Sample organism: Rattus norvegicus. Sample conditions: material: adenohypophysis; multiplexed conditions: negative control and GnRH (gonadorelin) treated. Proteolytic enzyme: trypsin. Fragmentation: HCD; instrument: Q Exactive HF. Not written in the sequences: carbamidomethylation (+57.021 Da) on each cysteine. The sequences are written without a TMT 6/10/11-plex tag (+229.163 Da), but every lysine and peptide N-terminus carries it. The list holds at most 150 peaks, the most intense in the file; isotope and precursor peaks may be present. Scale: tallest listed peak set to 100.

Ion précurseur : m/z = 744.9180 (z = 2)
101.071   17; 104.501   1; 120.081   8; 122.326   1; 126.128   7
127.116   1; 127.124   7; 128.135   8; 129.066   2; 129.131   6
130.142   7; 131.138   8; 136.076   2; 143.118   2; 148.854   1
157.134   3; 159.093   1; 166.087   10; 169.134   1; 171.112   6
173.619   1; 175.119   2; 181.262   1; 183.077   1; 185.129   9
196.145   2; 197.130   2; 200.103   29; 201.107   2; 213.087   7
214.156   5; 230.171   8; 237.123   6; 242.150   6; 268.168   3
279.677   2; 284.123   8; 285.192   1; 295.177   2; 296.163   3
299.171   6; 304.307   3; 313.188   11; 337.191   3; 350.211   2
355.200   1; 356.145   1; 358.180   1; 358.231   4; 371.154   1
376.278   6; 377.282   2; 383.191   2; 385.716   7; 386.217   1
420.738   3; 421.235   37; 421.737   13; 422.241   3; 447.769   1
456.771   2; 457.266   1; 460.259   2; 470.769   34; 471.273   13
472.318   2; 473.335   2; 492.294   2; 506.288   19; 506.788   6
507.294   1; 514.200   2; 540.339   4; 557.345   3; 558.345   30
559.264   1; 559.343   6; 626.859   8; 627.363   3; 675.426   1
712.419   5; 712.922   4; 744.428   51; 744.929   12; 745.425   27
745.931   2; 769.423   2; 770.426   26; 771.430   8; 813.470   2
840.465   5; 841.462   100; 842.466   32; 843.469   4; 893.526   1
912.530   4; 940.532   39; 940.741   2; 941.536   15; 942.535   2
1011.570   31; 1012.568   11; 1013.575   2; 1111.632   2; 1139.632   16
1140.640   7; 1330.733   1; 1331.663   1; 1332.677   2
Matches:
  QLSPDAVAQLAF (prob. 99%)
Modifications: only the fixed ones
Chemical formula: C65[13C]4H110N15[15N]O20
Theoretical neutral mass: 1487.8187 Da
Intensity explained: 62%
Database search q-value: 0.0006
Source protein: Carnitine O-palmitoyltransferase 2, mitochondrial (Cpt2, P18886)
Location: 460-471
Taxon: Rattus norvegicus
Assigned peaks:
101.071 → imm. Q
120.081 → imm. F
126.128 → reporter
127.124 → reporter
128.135 → reporter
129.131 → reporter
130.142 → reporter
131.138 → reporter
143.118 → internal AV-CO
157.134 → internal LA-CO
166.087 → y1
171.112 → internal AV
185.129 → internal LA
200.103 → internal AQ
201.107 → internal AQ iso1
213.087 → internal PD
214.156 → internal QL-CO
230.171 → tag ion
237.123 → y2
242.150 → internal QL
284.123 → internal PDA
299.171 → internal VAQ
313.188 → internal AQL
350.211 → y3
358.231 → b1
371.154 → internal SPDA
383.191 → internal PDAV
460.259 → y4-H2O
540.339 → b3-H2O
558.345 → b3
559.343 → b3 iso1
770.426 → b5
771.430 → b5 iso1
813.470 → a6
841.462 → b6
842.466 → b6 iso1
843.469 → b6 iso2
940.532 → b7
941.536 → b7 iso1
942.535 → b7 iso2
1011.570 → b8
1012.568 → b8 iso1
1013.575 → b8 iso2
1111.632 → a9
1139.632 → b9
1140.640 → b9 iso1